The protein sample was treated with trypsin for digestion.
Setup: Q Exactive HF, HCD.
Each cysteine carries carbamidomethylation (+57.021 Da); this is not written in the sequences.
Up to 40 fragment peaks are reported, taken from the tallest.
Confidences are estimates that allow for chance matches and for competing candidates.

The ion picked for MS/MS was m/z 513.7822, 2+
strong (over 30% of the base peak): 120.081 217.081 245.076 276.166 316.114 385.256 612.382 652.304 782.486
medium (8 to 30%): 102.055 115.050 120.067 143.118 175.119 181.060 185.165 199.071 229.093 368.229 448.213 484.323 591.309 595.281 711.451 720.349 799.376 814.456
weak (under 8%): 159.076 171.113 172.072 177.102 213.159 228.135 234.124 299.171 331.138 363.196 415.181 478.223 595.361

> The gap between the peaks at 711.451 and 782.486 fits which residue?
The residue mass of alanine (A) is 71.037, which matches the gap of 71.035.

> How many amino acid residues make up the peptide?
Length: 9 residues.

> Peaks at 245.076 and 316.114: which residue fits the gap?
Observed difference: 71.038. Matching residue: alanine (A). Residue mass: 71.037.

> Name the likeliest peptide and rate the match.
DEAVQVPLR (prob. 0.99)

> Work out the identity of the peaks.
175.119 → y1
385.256 → y3
484.323 → y4
612.382 → y5
711.451 → y6
782.486 → y7
245.076 → b2
316.114 → b3
415.181 → b4
368.229 → y3-NH3
595.361 → y5-NH3
217.081 → a2
143.118 → internal-AV-CO
171.113 → internal-AV
228.135 → internal-VQ
299.171 → internal-AVQ
102.055 → imm. E

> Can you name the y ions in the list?
y1, y3, y4, y5, y6 and y7.